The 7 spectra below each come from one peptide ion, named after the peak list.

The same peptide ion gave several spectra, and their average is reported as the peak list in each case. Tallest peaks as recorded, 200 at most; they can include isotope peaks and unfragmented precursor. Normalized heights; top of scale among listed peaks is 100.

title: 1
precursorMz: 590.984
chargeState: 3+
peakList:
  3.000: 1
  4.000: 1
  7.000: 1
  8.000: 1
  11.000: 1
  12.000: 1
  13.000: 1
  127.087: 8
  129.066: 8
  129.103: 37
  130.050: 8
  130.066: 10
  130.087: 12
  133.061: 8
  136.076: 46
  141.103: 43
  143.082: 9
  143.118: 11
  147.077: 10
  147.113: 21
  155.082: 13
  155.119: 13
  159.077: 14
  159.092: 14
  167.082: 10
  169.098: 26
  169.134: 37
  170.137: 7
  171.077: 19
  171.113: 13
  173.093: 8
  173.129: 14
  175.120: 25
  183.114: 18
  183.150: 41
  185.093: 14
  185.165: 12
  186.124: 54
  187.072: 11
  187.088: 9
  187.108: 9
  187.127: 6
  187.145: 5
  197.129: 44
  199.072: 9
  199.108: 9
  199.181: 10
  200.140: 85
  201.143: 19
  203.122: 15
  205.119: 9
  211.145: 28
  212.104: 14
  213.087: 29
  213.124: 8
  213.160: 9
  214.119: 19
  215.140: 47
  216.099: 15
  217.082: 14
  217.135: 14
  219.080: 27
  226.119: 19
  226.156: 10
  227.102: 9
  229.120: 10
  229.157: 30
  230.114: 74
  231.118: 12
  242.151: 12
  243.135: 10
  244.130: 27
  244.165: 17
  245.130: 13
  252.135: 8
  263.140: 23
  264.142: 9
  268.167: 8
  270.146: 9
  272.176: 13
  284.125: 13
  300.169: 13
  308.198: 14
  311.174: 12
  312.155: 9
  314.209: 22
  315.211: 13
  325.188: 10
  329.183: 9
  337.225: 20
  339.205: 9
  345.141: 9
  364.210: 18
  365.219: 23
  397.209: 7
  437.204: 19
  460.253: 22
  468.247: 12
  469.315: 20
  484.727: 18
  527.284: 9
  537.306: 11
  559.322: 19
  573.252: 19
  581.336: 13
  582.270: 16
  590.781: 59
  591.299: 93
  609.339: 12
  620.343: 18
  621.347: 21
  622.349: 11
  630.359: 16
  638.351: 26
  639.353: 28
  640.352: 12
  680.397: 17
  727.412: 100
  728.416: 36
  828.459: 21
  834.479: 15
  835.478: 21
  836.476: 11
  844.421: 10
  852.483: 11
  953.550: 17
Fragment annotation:
mz,ion
159.09,immonium W
175.12,y1
272.18,a2
300.17,b2
364.21,y7^2
460.25,y4
559.32,y5
630.36,y6
727.41,y7
728.42,y7 M+1
828.46,y8
844.42,b7
Peptide matches:
1. LWSLSEQVTPAVGVER [90%]
Matched intensity: 13%

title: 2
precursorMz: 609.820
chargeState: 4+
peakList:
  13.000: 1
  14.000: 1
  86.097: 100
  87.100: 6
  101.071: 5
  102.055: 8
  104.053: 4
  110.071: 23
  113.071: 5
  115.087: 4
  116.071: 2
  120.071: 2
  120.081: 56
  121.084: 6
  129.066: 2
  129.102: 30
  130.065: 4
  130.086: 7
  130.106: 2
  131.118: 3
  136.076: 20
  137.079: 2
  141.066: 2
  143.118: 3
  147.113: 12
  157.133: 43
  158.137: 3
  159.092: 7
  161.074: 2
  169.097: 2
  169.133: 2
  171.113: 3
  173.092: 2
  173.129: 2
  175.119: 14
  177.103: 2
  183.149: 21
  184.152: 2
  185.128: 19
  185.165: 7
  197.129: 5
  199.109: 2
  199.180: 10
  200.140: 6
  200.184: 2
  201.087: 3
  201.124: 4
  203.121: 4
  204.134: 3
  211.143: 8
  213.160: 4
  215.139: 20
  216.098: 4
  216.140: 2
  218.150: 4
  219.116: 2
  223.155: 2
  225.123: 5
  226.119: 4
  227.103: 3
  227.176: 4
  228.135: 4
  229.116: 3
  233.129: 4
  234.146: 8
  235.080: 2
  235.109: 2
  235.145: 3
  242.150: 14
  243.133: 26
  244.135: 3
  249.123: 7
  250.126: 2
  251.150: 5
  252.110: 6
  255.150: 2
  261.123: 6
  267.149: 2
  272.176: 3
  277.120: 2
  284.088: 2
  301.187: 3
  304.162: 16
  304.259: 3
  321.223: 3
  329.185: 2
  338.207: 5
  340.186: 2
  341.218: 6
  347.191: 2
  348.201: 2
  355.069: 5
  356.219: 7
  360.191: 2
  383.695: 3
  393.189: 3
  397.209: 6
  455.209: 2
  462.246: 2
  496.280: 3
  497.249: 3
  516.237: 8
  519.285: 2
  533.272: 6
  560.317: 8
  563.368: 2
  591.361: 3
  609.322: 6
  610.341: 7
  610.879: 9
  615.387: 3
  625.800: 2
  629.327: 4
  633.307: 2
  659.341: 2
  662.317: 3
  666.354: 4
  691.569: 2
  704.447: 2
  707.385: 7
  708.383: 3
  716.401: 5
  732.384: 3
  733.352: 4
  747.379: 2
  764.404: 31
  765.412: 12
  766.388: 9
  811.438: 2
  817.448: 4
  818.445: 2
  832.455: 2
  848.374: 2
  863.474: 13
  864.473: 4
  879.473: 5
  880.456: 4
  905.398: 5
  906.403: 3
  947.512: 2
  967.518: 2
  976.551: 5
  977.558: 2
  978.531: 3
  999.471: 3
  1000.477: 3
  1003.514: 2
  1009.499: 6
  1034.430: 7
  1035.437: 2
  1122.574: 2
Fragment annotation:
mz,ion
86.10,immonium L/I
87.10,immonium L/I M+1
101.07,immonium Q
110.07,immonium H
120.08,immonium F
121.08,immonium F M+1
129.10,y1-H2O
130.09,y1-NH3
130.11,y1-H2O M+1
136.08,immonium Y
137.08,immonium Y M+1
147.11,y1
169.13,b3-H2O^2
199.11,y3^2
199.18,a2
200.18,a2 M+1
218.15,b4-NH3^2
227.18,b2
234.15,y2
348.20,int PLH
360.19,int PYV
397.21,y3
496.28,y4
615.39,b5
659.34,y5
662.32,y17^3
880.46,b16-H2O^2
999.47,y8
1000.48,y8 M+1
Peptide matches:
1. LLKPYVGGFPLHN(deam)PQDYVYSK [90%]
Matched intensity: 34%

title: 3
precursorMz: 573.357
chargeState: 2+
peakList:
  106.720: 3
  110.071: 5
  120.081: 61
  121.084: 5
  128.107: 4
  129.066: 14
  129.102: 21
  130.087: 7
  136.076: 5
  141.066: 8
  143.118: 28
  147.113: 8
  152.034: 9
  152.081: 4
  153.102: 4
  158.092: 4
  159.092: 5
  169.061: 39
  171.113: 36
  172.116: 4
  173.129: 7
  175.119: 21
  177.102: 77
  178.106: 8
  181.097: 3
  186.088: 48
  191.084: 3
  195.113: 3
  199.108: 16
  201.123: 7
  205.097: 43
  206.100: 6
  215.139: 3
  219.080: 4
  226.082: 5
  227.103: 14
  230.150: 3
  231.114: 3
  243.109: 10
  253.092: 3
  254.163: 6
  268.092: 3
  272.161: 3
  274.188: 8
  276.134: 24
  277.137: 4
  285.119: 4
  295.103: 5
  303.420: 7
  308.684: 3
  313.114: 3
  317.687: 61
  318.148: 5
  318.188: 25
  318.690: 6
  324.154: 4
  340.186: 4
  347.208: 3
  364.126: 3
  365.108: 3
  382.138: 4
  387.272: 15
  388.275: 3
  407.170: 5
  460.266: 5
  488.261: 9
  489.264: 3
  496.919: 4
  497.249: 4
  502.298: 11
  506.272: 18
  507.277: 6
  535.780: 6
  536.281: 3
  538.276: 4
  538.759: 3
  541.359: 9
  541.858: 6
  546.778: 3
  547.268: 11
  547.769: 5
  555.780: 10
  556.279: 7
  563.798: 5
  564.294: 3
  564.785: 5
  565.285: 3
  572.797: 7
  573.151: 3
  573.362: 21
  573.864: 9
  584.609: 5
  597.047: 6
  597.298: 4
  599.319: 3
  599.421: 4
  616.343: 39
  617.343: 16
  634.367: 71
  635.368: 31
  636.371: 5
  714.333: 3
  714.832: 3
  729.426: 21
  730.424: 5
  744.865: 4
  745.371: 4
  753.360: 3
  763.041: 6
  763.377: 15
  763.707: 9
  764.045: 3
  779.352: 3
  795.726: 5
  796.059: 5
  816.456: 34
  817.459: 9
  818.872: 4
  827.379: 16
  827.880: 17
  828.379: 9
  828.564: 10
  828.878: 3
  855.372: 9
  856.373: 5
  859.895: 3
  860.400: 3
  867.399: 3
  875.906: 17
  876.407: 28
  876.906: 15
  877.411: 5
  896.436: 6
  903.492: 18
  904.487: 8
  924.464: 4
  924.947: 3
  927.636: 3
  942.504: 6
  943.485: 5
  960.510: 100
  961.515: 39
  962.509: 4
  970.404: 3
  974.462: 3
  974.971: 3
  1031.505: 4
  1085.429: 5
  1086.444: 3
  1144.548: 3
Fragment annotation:
mz,ion
158.09,y1-NH3
175.12,y1
191.08,a2
219.08,b2
274.19,y2
318.15,b3
387.27,y3
388.28,y3 M+1
541.36,parent-CH4SO^2
541.86,parent-CH4SO^2 M+1
573.36,parent^2
573.86,parent^2 M+1
599.42,y5
828.56,y7
927.64,y8
Peptide matches:
1. M(ox)AVTKLVLVR [90%]
Matched intensity: 8%

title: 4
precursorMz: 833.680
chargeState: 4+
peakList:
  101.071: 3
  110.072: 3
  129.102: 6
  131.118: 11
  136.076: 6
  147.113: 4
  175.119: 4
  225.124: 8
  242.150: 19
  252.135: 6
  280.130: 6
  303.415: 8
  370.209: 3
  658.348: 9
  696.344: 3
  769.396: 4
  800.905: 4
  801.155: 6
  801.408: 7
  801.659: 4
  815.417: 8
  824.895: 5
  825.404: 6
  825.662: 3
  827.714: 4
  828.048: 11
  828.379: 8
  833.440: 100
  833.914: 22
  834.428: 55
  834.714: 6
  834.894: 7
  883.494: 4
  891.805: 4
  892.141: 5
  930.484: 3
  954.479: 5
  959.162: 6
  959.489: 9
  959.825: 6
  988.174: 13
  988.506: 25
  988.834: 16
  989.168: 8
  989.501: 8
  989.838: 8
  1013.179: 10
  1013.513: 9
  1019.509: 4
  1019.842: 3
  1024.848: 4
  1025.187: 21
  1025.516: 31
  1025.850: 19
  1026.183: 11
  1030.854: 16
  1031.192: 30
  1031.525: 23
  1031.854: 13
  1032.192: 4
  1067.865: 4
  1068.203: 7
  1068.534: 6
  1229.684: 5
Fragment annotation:
mz,ion
101.07,immonium Q
110.07,immonium H
175.12,y1
225.12,b2-NH3
242.15,b2
370.21,b3
891.81,y22^3
892.14,y22^3 M+1
959.16,y24^3
959.49,y24^3 M+1
959.83,y24^3 M+2
988.17,y25^3
988.51,y25^3 M+1
988.83,y25^3 M+2
989.17,y25^3 M+3
1019.51,b26^3
1019.84,b26^3 M+1
1030.85,y26^3
1031.19,y26^3 M+1
1031.53,y26^3 M+2
1031.85,y26^3 M+3
1229.68,y10
Peptide matches:
1. LQQSSDSELDTLRQQHHVLQQQLELTTR [90%]
Matched intensity: 32%

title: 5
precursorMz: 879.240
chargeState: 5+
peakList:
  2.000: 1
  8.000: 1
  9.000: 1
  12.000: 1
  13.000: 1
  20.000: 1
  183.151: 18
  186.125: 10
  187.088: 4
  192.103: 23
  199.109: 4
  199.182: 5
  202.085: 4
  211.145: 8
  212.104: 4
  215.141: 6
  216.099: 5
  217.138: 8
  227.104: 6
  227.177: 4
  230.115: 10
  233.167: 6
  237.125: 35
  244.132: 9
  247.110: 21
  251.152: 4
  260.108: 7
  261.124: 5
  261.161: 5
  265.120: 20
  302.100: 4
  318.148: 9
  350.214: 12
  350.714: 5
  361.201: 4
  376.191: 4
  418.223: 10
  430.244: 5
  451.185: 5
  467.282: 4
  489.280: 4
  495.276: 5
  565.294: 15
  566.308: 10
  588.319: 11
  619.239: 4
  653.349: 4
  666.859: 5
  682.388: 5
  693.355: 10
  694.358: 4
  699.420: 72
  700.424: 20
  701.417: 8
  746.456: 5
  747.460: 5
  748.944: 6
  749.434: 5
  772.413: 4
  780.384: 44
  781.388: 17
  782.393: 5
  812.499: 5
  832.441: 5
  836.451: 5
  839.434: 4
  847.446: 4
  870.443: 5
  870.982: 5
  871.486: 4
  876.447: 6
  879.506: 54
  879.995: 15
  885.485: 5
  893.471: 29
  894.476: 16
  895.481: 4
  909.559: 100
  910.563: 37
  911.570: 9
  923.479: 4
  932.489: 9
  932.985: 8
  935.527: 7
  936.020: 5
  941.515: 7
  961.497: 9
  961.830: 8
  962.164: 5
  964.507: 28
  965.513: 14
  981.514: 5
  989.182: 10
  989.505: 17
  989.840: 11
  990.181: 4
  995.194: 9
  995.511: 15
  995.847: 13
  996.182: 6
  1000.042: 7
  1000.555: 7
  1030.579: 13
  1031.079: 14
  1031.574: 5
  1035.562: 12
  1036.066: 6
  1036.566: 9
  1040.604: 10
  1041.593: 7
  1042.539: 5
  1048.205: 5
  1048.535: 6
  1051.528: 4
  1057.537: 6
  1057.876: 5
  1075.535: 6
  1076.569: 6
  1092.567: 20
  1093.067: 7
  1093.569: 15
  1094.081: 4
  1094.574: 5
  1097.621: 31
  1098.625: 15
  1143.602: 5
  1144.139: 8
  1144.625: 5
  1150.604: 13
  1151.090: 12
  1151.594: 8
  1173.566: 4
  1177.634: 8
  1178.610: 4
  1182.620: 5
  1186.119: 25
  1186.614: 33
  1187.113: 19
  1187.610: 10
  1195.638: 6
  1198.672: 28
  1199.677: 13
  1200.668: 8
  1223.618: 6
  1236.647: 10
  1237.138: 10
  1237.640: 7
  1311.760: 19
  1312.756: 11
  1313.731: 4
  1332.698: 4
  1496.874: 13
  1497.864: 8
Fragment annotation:
mz,ion
217.14,a2
361.20,y2
418.22,y3
467.28,a4
495.28,b4
565.29,y4
566.31,b5
653.35,b6
666.86,b12^2
693.36,y5
694.36,y5 M+1
780.38,y6
781.39,y6 M+1
782.39,y6 M+2
839.43,b15^2
876.45,y7-NH3
893.47,y7
894.48,y7 M+1
895.48,y7 M+2
923.48,b17-H2O^2
932.49,b17^2
932.99,b17^2 M+1
961.50,b27^3
961.83,b27^3 M+1
962.16,b27^3 M+2
964.51,y8
965.51,y8 M+1
981.51,b9
995.19,b28^3
995.51,b28^3 M+1
995.85,b28^3 M+2
996.18,b28^3 M+3
1051.53,y18-NH3^2
1075.54,y9-NH3
1076.57,b10-H2O
1092.57,y9
1093.57,y9 M+1
1094.57,y9 M+2
1143.60,b31^3
1151.09,y20-H2O^2
1151.59,y20-H2O^2 M+1
1177.63,b11-H2O
1178.61,b11-NH3
1195.64,b11
1223.62,y10
1332.70,b12
Peptide matches:
1. LMLHASQLSLTHPFTGEPLTVHAGLDDTWMQALSQFGWR [90%]
Matched intensity: 28%

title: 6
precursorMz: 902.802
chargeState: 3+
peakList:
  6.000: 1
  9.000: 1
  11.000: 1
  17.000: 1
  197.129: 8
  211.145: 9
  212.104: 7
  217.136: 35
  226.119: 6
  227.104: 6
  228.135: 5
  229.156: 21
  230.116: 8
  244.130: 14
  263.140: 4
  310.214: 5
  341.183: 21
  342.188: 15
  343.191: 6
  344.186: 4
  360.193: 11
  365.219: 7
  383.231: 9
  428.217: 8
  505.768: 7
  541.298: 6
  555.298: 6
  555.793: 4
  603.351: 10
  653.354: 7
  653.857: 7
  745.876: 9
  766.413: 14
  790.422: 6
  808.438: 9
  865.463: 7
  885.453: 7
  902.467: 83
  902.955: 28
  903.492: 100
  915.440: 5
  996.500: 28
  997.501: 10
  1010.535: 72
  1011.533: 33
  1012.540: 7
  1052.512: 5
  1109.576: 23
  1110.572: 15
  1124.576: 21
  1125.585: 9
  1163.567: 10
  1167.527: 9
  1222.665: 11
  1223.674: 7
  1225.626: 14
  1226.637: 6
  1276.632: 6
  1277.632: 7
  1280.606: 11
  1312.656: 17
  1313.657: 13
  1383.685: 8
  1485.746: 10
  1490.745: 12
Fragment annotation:
mz,ion
212.10,int NP
228.14,b2
230.12,int QT
505.77,y8^2
555.30,b10^2
555.79,b10^2 M+1
603.35,y5
653.35,b12-H2O^2
653.86,b12-NH3^2
766.41,y6
790.42,b7-H2O
808.44,b7
865.46,b8
996.50,b9
997.50,b9 M+1
1010.54,y8
1011.53,y8 M+1
1012.54,y8 M+2
1109.58,b10
1110.57,b10 M+1
1124.58,y9
1125.59,y9 M+1
1222.67,b11
1223.67,b11 M+1
1225.63,y10
1226.64,y10 M+1
1312.66,y11
1313.66,y11 M+1
1383.69,y12
Peptide matches:
1. LNQTHTIGMLITASTNPFYSELVR [99%]
Matched intensity: 44%

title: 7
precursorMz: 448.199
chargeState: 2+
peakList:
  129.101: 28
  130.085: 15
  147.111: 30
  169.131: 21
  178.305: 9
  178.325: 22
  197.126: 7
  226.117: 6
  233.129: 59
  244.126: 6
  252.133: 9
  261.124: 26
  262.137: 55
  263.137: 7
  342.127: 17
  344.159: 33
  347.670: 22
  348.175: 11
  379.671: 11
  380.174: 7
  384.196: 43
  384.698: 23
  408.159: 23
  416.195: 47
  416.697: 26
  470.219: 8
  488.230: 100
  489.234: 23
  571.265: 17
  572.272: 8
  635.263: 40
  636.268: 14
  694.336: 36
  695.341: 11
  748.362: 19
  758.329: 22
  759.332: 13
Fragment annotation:
mz,ion
129.10,y1-H2O
130.09,y1-NH3
147.11,y1
197.13,b2-CH4SO
233.13,a2
244.13,y2-H2O
261.12,b2
262.14,y2
263.14,y2 M+1
342.13,int PED
344.16,b3-CH4SO
408.16,b3
416.20,parent-CH4SO^2
416.70,parent-CH4SO^2 M+1
470.22,y4-H2O
488.23,y4
489.23,y4 M+1
571.27,y5-CH4SO
572.27,y5-CH4SO M+1
635.26,y5
636.27,y5 M+1
Peptide matches:
1. M(ox)LM(ox)PEDK [99%]
Matched intensity: 67%

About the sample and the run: Sample species: Escherichia coli. Fragmented using HCD.